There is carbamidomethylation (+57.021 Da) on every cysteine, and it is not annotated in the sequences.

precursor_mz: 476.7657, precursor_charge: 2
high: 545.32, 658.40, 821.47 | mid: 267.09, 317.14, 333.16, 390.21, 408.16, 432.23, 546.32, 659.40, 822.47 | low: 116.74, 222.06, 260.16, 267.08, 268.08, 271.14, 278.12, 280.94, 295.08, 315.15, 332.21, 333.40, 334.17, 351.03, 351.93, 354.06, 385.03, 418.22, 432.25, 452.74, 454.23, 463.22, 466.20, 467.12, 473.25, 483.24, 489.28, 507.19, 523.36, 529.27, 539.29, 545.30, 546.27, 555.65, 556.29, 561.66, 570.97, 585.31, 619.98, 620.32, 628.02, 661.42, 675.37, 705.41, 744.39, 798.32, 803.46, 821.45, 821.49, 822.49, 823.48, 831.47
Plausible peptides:
1. MYILVWK [0.99]
Mods: none | Calculated mass: 951.5252 Da | Intensity explained: 54% | Bond coverage: 5 of 6 | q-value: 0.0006 | Precursor neutral mass: 951.517 Da | Order not fixed by the main ion series: W6-K7
Interpreted peaks: a2 267.09; b2 295.08; y2-H2O 315.15; y2 333.16; b3-H2O 390.21; b3 408.16; y3 432.23; y4 545.32; y4 isotope 546.27; b5 620.32; y5 658.40; y5 isotope 659.40; y6-H2O 803.46; y6 821.47

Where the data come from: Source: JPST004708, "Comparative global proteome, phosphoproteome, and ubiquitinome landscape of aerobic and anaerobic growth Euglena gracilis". Sample species: Euglena gracilis. Recorded for this sample: strain: NIES-48; material: cells; treatment: aerobic; medium: nitrogen-free modified Cramer-Myers medium pH 3.5; extract: K-epsilon-GG ubiquitin remnant peptide enrichment; method: timsTOF HT, 60 min gradient, DDA. The digest was prepared with trypsin. Fragment m/z values are accurate only to about 0.5.